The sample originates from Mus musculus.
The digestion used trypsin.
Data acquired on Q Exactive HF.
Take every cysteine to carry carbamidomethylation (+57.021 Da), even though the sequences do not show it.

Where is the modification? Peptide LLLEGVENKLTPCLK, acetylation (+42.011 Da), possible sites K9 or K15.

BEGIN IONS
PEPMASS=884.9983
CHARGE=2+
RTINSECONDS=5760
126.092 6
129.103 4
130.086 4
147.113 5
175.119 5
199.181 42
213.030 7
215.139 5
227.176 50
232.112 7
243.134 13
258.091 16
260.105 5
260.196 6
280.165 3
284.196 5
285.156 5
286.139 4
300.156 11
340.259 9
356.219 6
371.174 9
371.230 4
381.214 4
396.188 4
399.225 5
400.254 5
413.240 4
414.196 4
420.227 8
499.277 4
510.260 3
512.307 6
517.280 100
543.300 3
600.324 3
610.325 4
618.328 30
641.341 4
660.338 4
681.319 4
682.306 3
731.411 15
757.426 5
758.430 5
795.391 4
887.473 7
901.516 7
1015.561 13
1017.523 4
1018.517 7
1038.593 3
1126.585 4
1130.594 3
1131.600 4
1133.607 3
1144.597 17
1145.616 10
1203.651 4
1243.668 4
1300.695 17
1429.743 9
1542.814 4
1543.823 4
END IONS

Judged by y4 at 517.280, y5 at 618.328 and y6 at 731.411, the fit is to K9 and not to K15. The peptide is LLLEGVENK[Acetyl]LTPCLK, with the modification on K9.

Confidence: 99%
Annotation: y4 517.28, b2 227.18, a2 199.18, y5 618.33, y9 1144.60, y11 1300.70, internal-PC 258.09, y6 731.41, internal-LE 243.13, y8 1015.56, internal-LEG 300.16, y12 1429.74, internal-PCL 371.17, b3 340.26, y3 420.23, y7 901.52, y2 260.20, imm. K(ac)-NH3 126.09, internal-LLE 356.22, internal-LT 215.14, internal-NK[Acetyl] 285.16, internal-LEGV 399.23, internal-K[Acetyl]L 284.20, y1 147.11, y1-NH3 130.09, internal-LLEG 413.24, y8-H2O++ 499.28, y9-H2O 1126.59, internal-ENK[Acetyl]-H2O 396.19, y10 1243.67, y1-H2O 129.10, y13 iso1 1543.82, internal-ENK[Acetyl] 414.20, internal-EGV 286.14, y13 1542.81, y5-H2O 600.32, b9 1038.59